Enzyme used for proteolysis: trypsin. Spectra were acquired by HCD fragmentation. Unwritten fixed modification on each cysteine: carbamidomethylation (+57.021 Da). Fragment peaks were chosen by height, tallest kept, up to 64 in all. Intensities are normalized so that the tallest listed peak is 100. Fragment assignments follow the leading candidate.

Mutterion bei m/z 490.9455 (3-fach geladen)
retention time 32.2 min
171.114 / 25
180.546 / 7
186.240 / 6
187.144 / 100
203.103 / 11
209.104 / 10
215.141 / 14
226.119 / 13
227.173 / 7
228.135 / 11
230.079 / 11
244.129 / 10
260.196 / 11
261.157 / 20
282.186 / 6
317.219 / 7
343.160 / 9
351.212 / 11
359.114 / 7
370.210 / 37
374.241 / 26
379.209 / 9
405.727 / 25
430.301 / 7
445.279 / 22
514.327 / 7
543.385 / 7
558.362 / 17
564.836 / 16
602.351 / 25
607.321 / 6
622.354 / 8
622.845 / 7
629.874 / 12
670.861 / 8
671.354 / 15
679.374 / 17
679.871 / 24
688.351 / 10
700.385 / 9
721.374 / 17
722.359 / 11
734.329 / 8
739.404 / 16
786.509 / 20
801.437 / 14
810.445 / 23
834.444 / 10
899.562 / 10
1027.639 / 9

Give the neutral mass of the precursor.
1469.815 Da, i.e. (m/z − 1.00728) × 3.

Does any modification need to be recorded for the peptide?
No modifications to list.

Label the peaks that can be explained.
- 260.196: y2+ +LK
- 317.219: y3+ +G
- 430.301: y4+ +L
- 543.385: y5+ +I
- 786.509: y7+ +KD
- 564.836: y10++ +DQV
- 622.354: y11++ +D
- 679.374: y12++ +N
- 228.135: b2+ +LN
- 343.160: b3+ +D
- 670.861: y12-NH3++
- 679.871: y12++ isotope

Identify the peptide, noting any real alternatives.
LNDDQVKDILGLK (0.99)